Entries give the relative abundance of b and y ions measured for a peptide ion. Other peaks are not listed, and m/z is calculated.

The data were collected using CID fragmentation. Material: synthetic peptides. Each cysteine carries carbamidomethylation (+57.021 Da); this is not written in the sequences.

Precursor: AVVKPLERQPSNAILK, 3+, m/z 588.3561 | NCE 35
171.113	8	b2
187.144	3	y3^2
248.168	1	b5^2
260.197	30	y2
270.181	12	b3
279.684	2	y5^2
323.200	1	y6^2
369.231	3	b7^2
371.727	7	y7^2
373.281	9	y3
398.276	4	b4
435.756	3	y8^2
444.318	8	y4
447.282	21	b8^2
495.329	13	b5
511.311	12	b9^2
513.806	46	y9^2
558.361	14	y5
559.838	20	b10^2
603.354	10	b11^2
608.413	4	b6
634.870	11	y11^2
645.393	14	y6
660.375	34	b12^2
683.396	999	y12^2
695.894	120	b13^2
737.456	14	b7
742.446	28	y7
747.444	248	y13^2
752.436	113	b14^2
796.978	384	y14^2
808.978	114	b15^2
846.512	7	y15^2
870.504	9	y8
893.557	8	b8
1021.615	8	b9
1026.605	2	y9
1118.668	1	b10
1155.648	1	y10
1205.700	1	b11
1268.732	1	y11
1319.743	1	b12
1365.785	2	y12
1390.780	1	b13
1503.864	1	b14

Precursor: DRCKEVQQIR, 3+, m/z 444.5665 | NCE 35
175.119	164	y1
272.135	167	b2
280.634	78	b4^2
288.203	222	y2
322.198	115	y5^2
345.155	465	b5^2
386.719	83	y6^2
394.690	388	b6^2
416.262	709	y3
432.166	312	b3
458.719	36	b7^2
522.748	84	b8^2
530.782	104	y8^2
544.320	999	y4
560.261	341	b4
579.290	87	b9^2
608.833	34	y9^2
643.389	523	y5
689.304	134	b5
772.431	140	y6
788.372	49	b6
900.526	4	y7
916.431	6	b7
1044.489	1	b8
1060.557	2	y8

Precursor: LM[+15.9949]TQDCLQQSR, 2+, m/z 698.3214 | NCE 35
261.127	246	b2
262.151	201	y2
316.180	3	y5^2
362.174	67	b3
390.210	394	y3
396.195	1	y6^2
453.709	4	y7^2
490.233	73	b4
517.738	11	y8^2
518.268	431	y4
568.262	152	y9^2
605.260	174	b5
631.352	191	y5
765.291	40	b6
791.383	413	y6
878.375	105	b7
906.410	520	y7
1006.433	156	b8
1034.468	212	y8
1134.492	138	b9
1135.516	999	y9
1221.524	51	b10
1282.551	2	y10

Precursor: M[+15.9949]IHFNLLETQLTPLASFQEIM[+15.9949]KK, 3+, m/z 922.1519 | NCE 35
268.167	11	y4^2
275.208	3	y2
330.152	6	b5^2
398.186	49	b3
422.243	47	y3
443.236	30	b7^2
470.252	35	y7^2
507.758	42	b8^2
513.768	31	y8^2
535.327	58	y4
545.254	14	b4
549.287	94	y9^2
558.281	87	b9^2
622.311	141	b10^2
654.355	350	y11^2
659.297	66	b5
664.370	66	y5
678.853	172	b11^2
704.879	96	y12^2
729.376	248	b12^2
761.421	116	y13^2
772.381	242	b6
777.903	217	b13^2
792.428	197	y6
825.450	102	y14^2
834.445	128	b14^2
875.974	369	y15^2
885.465	510	b7
913.479	999	b16^2
939.497	16	y7
940.495	114	y16^2
987.014	87	b17^2
997.037	212	y17^2
1014.508	244	b8
1026.529	174	y8
1051.043	68	b18^2
1053.579	154	y18^2
1097.566	191	y9
1110.601	230	y19^2
1115.555	146	b9
1115.564	146	b19^2
1184.135	317	y20^2
1210.650	106	y10
1243.614	274	b10
1245.624	67	b21^2
1252.665	106	y21^2
1307.703	524	y11
1309.207	173	y22^2
1309.672	173	b22^2
1356.698	91	b11
1408.750	84	y12
1457.746	103	b12
1521.834	47	y13
1554.798	11	b13
1649.893	17	y14
1667.883	6	b14
1750.941	11	y15

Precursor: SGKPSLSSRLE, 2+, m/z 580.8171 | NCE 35
229.124	1	b5^2
261.145	3	y2
273.156	55	b3
296.158	2	y5^2
329.182	2	b7^2
370.208	15	b4
396.217	1	y7^2
417.246	7	y3
444.743	91	y8^2
450.749	30	b9^2
457.241	20	b5
504.278	39	y4
507.291	59	b10^2
508.790	193	y9^2
537.301	23	y10^2
570.325	52	b6
591.310	127	y5
657.357	16	b7
704.394	73	y6
744.389	3	b8
791.426	62	y7
888.479	999	y8
900.490	6	b9
1013.574	3	b10
1016.573	1	y9
1073.595	1	y10

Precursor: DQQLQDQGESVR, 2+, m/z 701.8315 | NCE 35
244.093	153	b2
274.187	58	y2
338.175	10	y6^2
361.219	434	y3
372.151	369	b3
395.688	1	y7^2
459.717	10	y8^2
485.235	523	b4
490.262	110	y4
516.259	4	y9^2
547.283	548	y5
580.289	436	y10^2
613.294	263	b5
644.318	57	y11^2
675.342	382	y6
728.321	165	b6
790.369	894	y7
856.380	223	b7
913.401	65	b8
918.428	999	y8
1031.512	604	y9
1042.444	333	b9
1129.476	70	b10
1159.570	241	y10
1228.544	144	b11

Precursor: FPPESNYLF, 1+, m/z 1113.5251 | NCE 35
342.181	9	b3
442.234	5	y3
471.224	99	b4
556.277	18	y4
558.256	48	b5
643.309	43	y5
672.299	148	b6
772.351	21	y6
835.362	400	b7
869.404	404	y7
948.446	999	b8
966.457	398	y8

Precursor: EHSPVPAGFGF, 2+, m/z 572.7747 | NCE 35
166.086	79	y1
223.108	88	y2
267.109	60	b2
324.161	7	b6^2
354.141	35	b3
370.176	50	y3
388.190	14	b8^2
427.198	68	y4
451.194	39	b4
461.725	143	b9^2
490.235	999	b10^2
498.235	87	y5
508.253	78	y10^2
550.262	654	b5
595.287	608	y6
647.315	17	b6
694.356	28	y7
718.352	59	b7
775.373	110	b8
791.409	10	y8
878.441	52	y9
922.442	160	b9
979.463	177	b10
1015.500	3	y10

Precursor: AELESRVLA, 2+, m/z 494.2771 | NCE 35
201.087	540	b2
203.139	5	y2
314.171	96	b3
337.695	1	y6^2
393.211	158	b7^2
443.214	5	b4
449.753	999	b8^2
458.309	72	y4
458.759	72	y8^2
530.246	184	b5
545.341	1	y5
674.383	69	y6
785.415	98	b7
787.467	199	y7
898.499	55	b8
916.510	4	y8

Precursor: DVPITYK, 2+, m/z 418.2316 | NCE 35
147.113	1	y1
215.103	299	b2
310.176	2	y2
311.184	307	y5^2
411.224	6	y3
425.239	2	b4
524.308	8	y4
526.287	2	b5
621.361	999	y5
689.350	1	b6

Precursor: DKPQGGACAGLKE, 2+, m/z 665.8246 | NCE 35
244.129	36	b2
276.155	76	y2
292.145	1	b6^2
339.168	1	y6^2
341.182	5	b3
389.239	14	y3
403.197	1	y8^2
446.261	44	y4
469.241	12	b4
471.709	2	b10^2
495.737	6	y10^2
517.298	38	y5
526.262	32	b5
528.251	7	b11^2
544.264	999	y11^2
583.283	32	b6
592.298	78	b12^2
608.311	489	y12^2
654.321	20	b7
677.329	32	y6
748.366	22	y7
805.387	60	y8
814.351	31	b8
862.409	276	y9
885.388	51	b9
942.410	54	b10
990.467	43	y10
1055.494	378	b11
1087.520	750	y11
1183.589	10	b12

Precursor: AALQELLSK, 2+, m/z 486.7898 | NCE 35
143.081	20	b2
147.113	17	y1
234.145	164	y2
256.166	106	b3
295.181	1	y5^2
347.229	122	y3
359.211	17	y6^2
384.224	60	b4
415.753	999	y7^2
451.271	49	y8^2
460.313	96	y4
513.267	46	b5
589.356	304	y5
626.351	91	b6
717.414	442	y6
739.435	192	b7
826.467	46	b8
830.498	292	y7
901.535	21	y8

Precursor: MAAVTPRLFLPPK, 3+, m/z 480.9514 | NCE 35
147.113	5	y1
171.113	3	y3^2
203.085	97	b2
244.166	8	y2
274.122	50	b3
341.218	23	y3
364.200	4	b7^2
373.190	19	b4
420.742	6	b8^2
454.302	27	y4
494.276	8	b9^2
534.832	88	y9^2
550.818	12	b10^2
571.291	22	b6
584.366	158	y10^2
599.344	16	b11^2
601.371	5	y5
619.885	999	y11^2
655.403	658	y12^2
714.455	7	y6
727.392	2	b7
840.476	3	b8
870.556	1	y7
967.609	1	y8
987.544	2	b9
1068.656	1	y9
1100.629	1	b10

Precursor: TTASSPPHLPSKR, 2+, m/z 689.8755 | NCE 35
203.103	12	b2
274.140	6	b3
303.214	6	y2
361.172	18	b4
369.224	112	y6^2
390.188	14	b8^2
390.246	14	y3
417.751	52	y7^2
448.204	28	b5
466.277	746	y8^2
487.299	754	y4
495.256	3	b10^2
509.793	144	y9^2
538.772	9	b11^2
545.257	17	b6
553.309	96	y10^2
588.828	329	y11^2
600.383	173	y5
639.352	56	y12^2
642.309	14	b7
737.442	97	y6
779.368	101	b8
834.494	264	y7
892.452	378	b9
931.547	999	y8
989.505	10	b10
1018.579	135	y9
1076.537	10	b11
1105.611	86	y10
1176.648	66	y11
1204.632	123	b12
1277.696	1	y12